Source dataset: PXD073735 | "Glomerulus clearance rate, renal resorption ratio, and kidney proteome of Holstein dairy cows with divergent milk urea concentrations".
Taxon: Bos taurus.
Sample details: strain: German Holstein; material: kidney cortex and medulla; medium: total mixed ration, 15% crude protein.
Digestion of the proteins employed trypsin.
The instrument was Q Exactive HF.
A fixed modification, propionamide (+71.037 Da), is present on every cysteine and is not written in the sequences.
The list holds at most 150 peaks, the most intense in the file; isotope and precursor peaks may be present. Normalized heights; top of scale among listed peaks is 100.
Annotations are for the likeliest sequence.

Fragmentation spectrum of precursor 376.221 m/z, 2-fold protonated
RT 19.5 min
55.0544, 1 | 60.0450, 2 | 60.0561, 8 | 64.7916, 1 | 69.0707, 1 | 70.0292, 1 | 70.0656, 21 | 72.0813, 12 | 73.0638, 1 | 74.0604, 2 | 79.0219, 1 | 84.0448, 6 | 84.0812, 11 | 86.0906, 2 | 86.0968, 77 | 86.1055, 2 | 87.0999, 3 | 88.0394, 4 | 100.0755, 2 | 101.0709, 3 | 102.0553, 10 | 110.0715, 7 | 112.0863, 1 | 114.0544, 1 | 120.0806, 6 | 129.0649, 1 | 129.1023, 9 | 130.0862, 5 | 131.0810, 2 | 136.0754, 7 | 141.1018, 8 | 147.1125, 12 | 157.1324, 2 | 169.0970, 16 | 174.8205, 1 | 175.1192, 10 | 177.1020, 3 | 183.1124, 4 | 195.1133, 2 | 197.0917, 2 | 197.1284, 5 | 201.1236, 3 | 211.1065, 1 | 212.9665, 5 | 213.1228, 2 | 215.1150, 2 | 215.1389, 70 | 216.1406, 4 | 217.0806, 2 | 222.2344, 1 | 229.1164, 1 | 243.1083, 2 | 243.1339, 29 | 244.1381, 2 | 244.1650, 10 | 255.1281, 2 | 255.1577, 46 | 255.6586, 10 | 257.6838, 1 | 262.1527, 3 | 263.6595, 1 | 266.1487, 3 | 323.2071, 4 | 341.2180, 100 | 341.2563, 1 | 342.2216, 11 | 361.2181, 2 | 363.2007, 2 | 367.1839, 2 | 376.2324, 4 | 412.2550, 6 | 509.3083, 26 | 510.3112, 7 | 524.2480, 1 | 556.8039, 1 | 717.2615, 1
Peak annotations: 147.1125: y1; 244.1650: y2; 341.2180: y3; 412.2550: y4; 509.3083: y5; 255.1577: y5++; 243.1339: b2; 129.1023: y1-H2O; 130.0862: y1-NH3; 323.2071: y3-H2O; 215.1389: a2; 141.1018: internal PA-CO; 169.0970: internal PA; 195.1133: internal PP; 266.1487: internal PAP; 363.2007: internal PAPP; 70.0656: imm P; 84.0448: imm E-H2O; 84.0812: imm K-NH3; 86.0968: imm L/I; 102.0553: imm E; 87.0999: imm L/I M+1; 216.1406: a2 M+1; 244.1381: b2 M+1; 255.6586: y5++ M+1; 342.2216: y3 M+1; 510.3112: y5 M+1
Peptide candidates:
1) LEPAPPK - very high
Calculated mass: 750.4276 Da | Explained intensity: 79% | Cleavages seen: 5 of 6 | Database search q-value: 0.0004 | Protein match: Receptor-type tyrosine-protein phosphatase O (PTPRO, A0A3Q1LRQ3) | Position in protein: 721-727 | Organism: Bos taurus | Stretches of unproven order: L1-E2